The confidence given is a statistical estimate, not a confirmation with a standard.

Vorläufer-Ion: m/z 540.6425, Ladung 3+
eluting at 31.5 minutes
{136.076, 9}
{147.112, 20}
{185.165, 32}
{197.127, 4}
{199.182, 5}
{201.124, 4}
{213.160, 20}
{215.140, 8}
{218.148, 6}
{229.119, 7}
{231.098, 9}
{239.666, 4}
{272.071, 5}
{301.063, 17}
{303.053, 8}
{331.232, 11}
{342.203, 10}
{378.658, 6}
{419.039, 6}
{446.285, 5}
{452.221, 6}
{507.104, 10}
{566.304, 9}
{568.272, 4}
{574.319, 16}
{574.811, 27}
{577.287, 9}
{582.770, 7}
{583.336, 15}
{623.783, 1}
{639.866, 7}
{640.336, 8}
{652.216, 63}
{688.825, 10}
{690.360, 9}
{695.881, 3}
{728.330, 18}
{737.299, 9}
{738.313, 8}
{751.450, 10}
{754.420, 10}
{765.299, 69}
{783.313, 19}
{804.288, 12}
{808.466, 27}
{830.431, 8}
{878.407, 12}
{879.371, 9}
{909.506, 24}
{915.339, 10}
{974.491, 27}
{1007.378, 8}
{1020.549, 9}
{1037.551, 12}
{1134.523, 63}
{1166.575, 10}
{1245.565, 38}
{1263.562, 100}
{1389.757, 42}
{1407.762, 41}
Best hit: IVQ(deam)IQQTGPAHLSVK, strong
PTMs: deamidation on Q3
Theoretical neutral mass: 1618.9043 Da
Mass error: +0.9 ppm
Bond coverage: 8 of 14
From protein: Heat shock protein 27 (Hsp27, P02518)
Stretches of unproven order: I1-V2, I4-Q5, P9-A10, H11-V14
Explained peaks: {"147.112": "y1 +K", "751.450": "y7", "808.466": "y8 +G", "909.506": "y9 +T", "639.866": "y12++ +IQQ", "1407.762": "y13 +Q(deam)", "213.160": "b2 +IV", "342.203": "b3 +Q(deam)", "583.336": "b5 +IQ", "1037.551": "b10", "215.140": "y4-NH3++", "574.319": "y11-H2O++", "574.811": "y11-NH3++", "1389.757": "y13-H2O", "695.881": "y13-NH3++", "1020.549": "b10-NH3", "185.165": "a2"}

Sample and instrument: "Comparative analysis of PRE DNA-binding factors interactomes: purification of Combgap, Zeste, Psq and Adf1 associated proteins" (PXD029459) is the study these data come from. The sample analysed here came from Drosophila melanogaster. Recorded for this sample: strain: S2 cells; material: nuclear extract; extract: immunoprecipitation eluate. Peptides were generated by digestion with trypsin. Spectrometer: Orbitrap Fusion Lumos.